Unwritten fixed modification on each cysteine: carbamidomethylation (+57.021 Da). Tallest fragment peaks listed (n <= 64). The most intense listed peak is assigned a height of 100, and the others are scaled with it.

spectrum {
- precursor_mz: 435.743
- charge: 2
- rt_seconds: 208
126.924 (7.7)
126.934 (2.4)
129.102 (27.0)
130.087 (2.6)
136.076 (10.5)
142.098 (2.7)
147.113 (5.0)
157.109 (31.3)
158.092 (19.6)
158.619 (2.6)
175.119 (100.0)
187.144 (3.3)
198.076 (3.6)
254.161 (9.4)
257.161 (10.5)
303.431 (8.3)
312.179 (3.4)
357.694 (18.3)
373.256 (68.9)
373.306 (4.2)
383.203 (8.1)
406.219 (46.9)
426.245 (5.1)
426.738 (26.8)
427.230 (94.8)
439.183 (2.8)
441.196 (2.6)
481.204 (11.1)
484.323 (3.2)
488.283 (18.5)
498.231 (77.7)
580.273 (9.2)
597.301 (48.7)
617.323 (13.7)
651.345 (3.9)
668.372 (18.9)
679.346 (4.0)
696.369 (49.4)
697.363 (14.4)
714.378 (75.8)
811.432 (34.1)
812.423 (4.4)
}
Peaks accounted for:
mz,ion
157.109,y1-H2O
158.092,y1-NH3
175.119,y1
254.161,b2
257.161,y2-NH3
357.694,y6++
373.256,y3
383.203,b3
426.738,p-H2O++
427.230,p-NH3++
441.196,internal PEDV
481.204,b4-NH3
488.283,y4
498.231,b4
580.273,b5-NH3
597.301,b5
617.323,y5
668.372,a6
679.346,b6-NH3
696.369,b6
714.378,y6
Proposed peptide: RPEDVVR
How sure: 99%
Elemental formula: C36H63N13O12
Theoretical neutral mass: 869.4719 Da
Matched intensity: 78%
Protein's organism: Stylophora pistillata
Precursor neutral mass: 869.471 Da

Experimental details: organism=Stylophora pistillata. The sample: material: whole body tissue; treatment: seawater pCO2 ~940 ppm; time: 62 days; medium: seawater at 28 C; method: Q Exactive HF, label-free. Protease: trypsin. Fragmentation: HCD.